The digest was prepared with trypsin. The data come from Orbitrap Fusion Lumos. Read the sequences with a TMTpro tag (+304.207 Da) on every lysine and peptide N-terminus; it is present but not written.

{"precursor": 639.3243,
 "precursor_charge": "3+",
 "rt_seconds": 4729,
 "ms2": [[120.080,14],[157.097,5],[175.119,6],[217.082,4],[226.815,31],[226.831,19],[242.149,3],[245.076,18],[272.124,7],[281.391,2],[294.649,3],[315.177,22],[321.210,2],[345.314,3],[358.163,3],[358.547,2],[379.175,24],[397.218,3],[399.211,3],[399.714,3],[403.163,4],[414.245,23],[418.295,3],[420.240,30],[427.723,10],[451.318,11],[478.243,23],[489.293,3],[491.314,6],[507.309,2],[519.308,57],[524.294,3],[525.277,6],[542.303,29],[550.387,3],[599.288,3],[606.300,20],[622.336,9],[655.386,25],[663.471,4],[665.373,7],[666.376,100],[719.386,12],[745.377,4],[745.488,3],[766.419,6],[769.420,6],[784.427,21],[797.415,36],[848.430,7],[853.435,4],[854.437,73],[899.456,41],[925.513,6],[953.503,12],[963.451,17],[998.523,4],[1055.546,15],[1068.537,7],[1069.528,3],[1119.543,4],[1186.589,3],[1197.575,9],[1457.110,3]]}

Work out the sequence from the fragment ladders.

The precursor sits at m/z 639.3243 with charge 3+, so the neutral mass is 1914.951 Da.

Series: y; read from: C-terminus; start: water plus a proton (19.018):
y1 175.119: +156.101 = R
y3 379.175: +204.056 = possibly C + T, or G + M(+15.99)
y4 478.243: +99.068 = V
y5 606.300: +128.057 = Q
y6 719.386: +113.086 = L/I
y7 848.430: +129.044 = E
y8 963.451: +115.021 = D
y(n) 1119.543: +156.092 = possibly R, or G + V
From the final y ion to the full peptide (MH+): 796.42 = residues left unassigned

We read the b series from the N-terminus, starting from a proton (1.007):
b1 420.240: +419.233 = D with the terminal +304.21
b2 519.308: +99.068 = V
b3 666.376: +147.068 = F
b4 797.415: +131.039 = M
b5 854.437: +57.022 = G
b6 953.503: +99.066 = V
b7 1068.537: +115.034 = D
b8 1197.575: +129.038 = E

Partial sequence: DVFMGVDELQV[204.056]R. L stands for leucine or isoleucine, which have the same mass.

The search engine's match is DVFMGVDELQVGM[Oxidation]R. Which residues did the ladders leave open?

204.056 = GM[Oxidation] (calculated 204.057)
Whole peptide: calculated 1914.950 Da, measured 1914.951.

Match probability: 99%
Explained peaks:
  120.080 imm. F
  157.097 int. GV
  175.119 y(1)
  217.082 int. DE-CO
  242.149 int. LQ
  245.076 int. DE
  272.124 int. GVD
  315.177 y(3)-CH4SO
  358.163 int. DEL
  379.175 y(3)
  403.163 int. MGVD
  414.245 y(4)-CH4SO
  420.240 b(1)
  478.243 y(4)
  491.314 a(2)
  519.308 b(2)
  542.303 y(5)-CH4SO
  606.300 y(5)
  655.386 y(6)-CH4SO
  666.376 b(3)
  719.386 y(6)
  769.420 a(4)
  784.427 y(7)-CH4SO
  797.415 b(4)
  848.430 y(7)
  854.437 b(5)
  899.456 y(8)-CH4SO
  925.513 a(6)
  953.503 b(6)
  963.451 y(8)
  998.523 y(9)-CH4SO
  1055.546 y(10)-CH4SO
  1068.537 b(7)
  1119.543 y(10)
  1186.589 y(11)-CH4SO
  1197.575 b(8)